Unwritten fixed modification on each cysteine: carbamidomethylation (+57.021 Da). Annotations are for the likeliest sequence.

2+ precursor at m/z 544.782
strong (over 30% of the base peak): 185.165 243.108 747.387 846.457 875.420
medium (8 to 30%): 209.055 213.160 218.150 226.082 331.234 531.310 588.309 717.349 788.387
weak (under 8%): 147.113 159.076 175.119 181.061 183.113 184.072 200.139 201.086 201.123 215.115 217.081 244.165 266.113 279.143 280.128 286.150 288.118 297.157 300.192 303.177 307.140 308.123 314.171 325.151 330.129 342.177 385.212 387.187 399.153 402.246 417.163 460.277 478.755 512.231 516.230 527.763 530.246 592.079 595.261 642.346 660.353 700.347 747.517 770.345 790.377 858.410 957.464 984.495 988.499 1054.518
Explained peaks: 747.387 -> y7; 243.108 -> b2; 846.457 -> y8; 226.082 -> b2-NH3; 331.234 -> y3; 531.310 -> y5; 218.150 -> y2; 417.163 -> int(SEAE); 342.177 -> b3; 460.277 -> y4; 660.353 -> y6; 314.171 -> int(AEL); 288.118 -> int(SEA); 478.755 -> y9-H2O(2+); 147.113 -> y1; 325.151 -> b3-NH3; 215.115 -> a2; 387.187 -> int(VSEA); 330.129 -> int(EAE); 642.346 -> y6-H2O; 200.139 -> y2-H2O; 201.123 -> y2-NH3
Top candidate: NQVSEAELAK [99%]
Formula: C45H77N13O18
Calculated mass: 1087.5510 Da
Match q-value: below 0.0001
Protein match: Survival protein SurA (surA, Q6MRQ7)
Position in protein: 99-108
Protein's organism: Bdellovibrio bacteriovorus
Neutral mass: 1087.549 Da
Residues the ladder does not order: N1-Q2

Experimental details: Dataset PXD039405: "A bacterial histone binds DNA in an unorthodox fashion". Conditions of this sample: organism: Bdellovibrio bacteriovorus; material: cells; extract: whole cell extract; method: Q Exactive, HCD, 120 min gradient. Digested with trypsin. Method used for fragmentation: HCD.